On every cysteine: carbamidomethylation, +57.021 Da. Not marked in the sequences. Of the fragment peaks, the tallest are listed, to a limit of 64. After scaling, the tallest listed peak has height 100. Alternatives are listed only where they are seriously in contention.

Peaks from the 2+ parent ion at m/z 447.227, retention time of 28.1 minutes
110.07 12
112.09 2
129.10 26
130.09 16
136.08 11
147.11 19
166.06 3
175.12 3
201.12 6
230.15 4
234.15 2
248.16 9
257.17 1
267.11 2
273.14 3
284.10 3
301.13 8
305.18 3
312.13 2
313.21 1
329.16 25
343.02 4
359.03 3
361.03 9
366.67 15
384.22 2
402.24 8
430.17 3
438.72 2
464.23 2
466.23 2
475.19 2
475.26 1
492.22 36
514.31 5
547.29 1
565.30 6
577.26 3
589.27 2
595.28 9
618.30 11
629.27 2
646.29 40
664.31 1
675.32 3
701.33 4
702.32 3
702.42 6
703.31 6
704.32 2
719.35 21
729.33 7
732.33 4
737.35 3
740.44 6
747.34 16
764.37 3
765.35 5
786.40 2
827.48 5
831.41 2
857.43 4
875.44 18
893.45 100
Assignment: RGDYPGTK
How sure: 99%
Lower-ranked matches: none in contention
Formula: C38H60N12O13 | Calculated monoisotopic mass: 892.4403 Da | Cleavages seen: 6 of 7 | Measured neutral mass: 892.439 Da | Order taken from the database: G2-D3
Fragment assignments: 112.09 [imm. R-NH3] | 129.10 [y1-H2O] | 130.09 [y1-NH3] | 136.08 [imm. Y] | 147.11 [y1] | 230.15 [y2-H2O] | 248.16 [y2] | 305.18 [y3] | 312.13 [b3-NH3] | 329.16 [b3] | 384.22 [y4-H2O] | 402.24 [y4] | 464.23 [a4] | 475.19 [b4-NH3] | 492.22 [b4] | 547.29 [y5-H2O] | 565.30 [y5] | 589.27 [b5] | 618.30 [a6] | 629.27 [b6-NH3] | 646.29 [b6] | 719.35 [a7] | 729.33 [b7-H2O] | 737.35 [y7] | 747.34 [b7] | 893.45 [precursor]

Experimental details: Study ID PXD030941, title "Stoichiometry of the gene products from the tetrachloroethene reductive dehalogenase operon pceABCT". Sonication lysis, ultracentrifugation into soluble and membrane fractions, RapiGest, reduction/alkylation, Trypsin/LysC digestion, C18 stage tip; nanoLC C18 150 min gradient on Orbitrap Exploris 480, DDA top10 HCD. Peptides were generated by digestion with trypsin. Run on Orbitrap Exploris 480.